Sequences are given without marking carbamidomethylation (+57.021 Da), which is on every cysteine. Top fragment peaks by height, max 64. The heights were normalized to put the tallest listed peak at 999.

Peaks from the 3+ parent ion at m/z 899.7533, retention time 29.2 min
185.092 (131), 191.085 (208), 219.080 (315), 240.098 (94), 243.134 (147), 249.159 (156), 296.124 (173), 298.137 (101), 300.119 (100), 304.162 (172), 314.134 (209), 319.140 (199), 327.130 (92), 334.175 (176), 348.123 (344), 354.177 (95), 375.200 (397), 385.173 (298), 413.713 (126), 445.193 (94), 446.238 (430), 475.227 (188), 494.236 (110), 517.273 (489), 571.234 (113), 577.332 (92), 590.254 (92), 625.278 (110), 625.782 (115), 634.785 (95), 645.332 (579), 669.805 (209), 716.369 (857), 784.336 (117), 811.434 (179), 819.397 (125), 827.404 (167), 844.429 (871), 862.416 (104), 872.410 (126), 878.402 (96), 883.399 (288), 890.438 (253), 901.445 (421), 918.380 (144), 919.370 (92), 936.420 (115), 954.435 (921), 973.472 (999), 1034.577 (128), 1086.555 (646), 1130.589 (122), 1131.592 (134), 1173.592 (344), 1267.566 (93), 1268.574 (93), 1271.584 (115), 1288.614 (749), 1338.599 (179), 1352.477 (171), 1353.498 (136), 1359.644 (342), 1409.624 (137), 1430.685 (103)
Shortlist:
#1 M[+15.9949]AEIGEHVAPSEAAN[+0.9840]SLEQAQAAAER [99%]
Formula: C110H177N33O44S
Calculated mass: 2696.2348 Da
Precursor error: +1.2 ppm
Bonds covered: 18 of 25
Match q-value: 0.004
Species: Homo sapiens
Measured neutral mass: 2696.238 Da
Residues whose order the peaks leave open: M1-A2, I4-H7, P10-E12, E25-R26
Peak annotations: 185.092 (int. PS); 191.085 (a2); 219.080 (b2); 243.134 (int. EI); 296.124 (int. PSE-H2O); 304.162 (y2); 314.134 (int. PSE); 348.123 (b3); 375.200 (y3); 385.173 (int. APSE); 413.713 (y8-H2O 2+); 445.193 (int. N[+0.9840]SLE); 446.238 (y4); 517.273 (y5); 571.234 (int. PSEAAN[+0.9840]); 625.278 (b12-H2O 2+); 625.782 (b12-H2O 2+ 13C); 645.332 (y6); 669.805 (b13 2+); 716.369 (y7); 784.336 (b7); 819.397 (b8-CH4SO); 827.404 (y8-NH3); 844.429 (y8); 872.410 (y17 2+); 883.399 (b8); 890.438 (b9-CH4SO); 936.420 (b9-H2O); 954.435 (b9); 973.472 (y9); 1086.555 (y10); 1173.592 (y11); 1267.566 (b12); 1268.574 (b12 13C); 1271.584 (y12-NH3); 1288.614 (y12); 1338.599 (b13); 1359.644 (y13); 1430.685 (y14)

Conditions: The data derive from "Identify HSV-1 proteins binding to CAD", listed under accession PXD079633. Taxon: Homo sapiens. Conditions of this sample: strain: HEK293T; material: cell lysate; genotype: overexpression of Flag-tagged CAD; treatment: HSV-1 infection. The digestion used trypsin. Instrument used: Q Exactive. Fragmentation used: HCD.